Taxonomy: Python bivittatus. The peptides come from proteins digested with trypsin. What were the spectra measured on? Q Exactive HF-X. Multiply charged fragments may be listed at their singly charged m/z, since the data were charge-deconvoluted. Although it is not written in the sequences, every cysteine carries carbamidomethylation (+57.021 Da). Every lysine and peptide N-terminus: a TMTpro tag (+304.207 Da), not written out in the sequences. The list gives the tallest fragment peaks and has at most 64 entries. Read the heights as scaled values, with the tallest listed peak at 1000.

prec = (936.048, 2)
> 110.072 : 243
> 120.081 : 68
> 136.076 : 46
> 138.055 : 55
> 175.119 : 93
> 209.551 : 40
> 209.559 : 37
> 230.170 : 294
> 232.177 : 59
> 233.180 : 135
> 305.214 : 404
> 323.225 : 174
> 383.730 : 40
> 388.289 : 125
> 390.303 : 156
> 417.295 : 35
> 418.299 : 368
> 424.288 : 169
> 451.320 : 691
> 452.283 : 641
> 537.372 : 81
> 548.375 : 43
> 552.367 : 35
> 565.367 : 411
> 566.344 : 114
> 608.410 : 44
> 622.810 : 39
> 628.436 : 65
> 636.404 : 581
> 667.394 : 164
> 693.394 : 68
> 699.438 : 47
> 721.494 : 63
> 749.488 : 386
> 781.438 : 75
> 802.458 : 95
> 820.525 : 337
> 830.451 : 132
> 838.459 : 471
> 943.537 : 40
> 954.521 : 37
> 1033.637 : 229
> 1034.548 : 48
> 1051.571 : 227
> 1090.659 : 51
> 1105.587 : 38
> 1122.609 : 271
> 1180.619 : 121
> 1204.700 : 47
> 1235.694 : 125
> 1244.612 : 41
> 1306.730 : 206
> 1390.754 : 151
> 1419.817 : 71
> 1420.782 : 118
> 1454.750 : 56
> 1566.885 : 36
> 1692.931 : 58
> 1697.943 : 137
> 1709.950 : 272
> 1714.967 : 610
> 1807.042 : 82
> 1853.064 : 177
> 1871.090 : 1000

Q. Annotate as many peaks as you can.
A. 451.320 [y1], 566.344 [y2], 667.394 [y3], 781.438 [y4], 838.459 [y5], 1051.571 [y7], 1122.609 [y8], 1235.694 [y9], 1306.730 [y10], 1419.817 [y11], 452.283 [b1], 565.367 [b2], 636.404 [b3], 749.488 [b4], 820.525 [b5], 1033.637 [b7], 1090.659 [b8], 1204.700 [b9], 1420.782 [b11], 1034.548 [y7-NH3], 1105.587 [y8-NH3], 424.288 [a1], 537.372 [a2], 608.410 [a3], 721.494 [a4], 1871.090 [prec], 120.081 [imm(F)], 305.214 [tag ion]

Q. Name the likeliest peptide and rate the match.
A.
- FIALANVGNTDK, very strong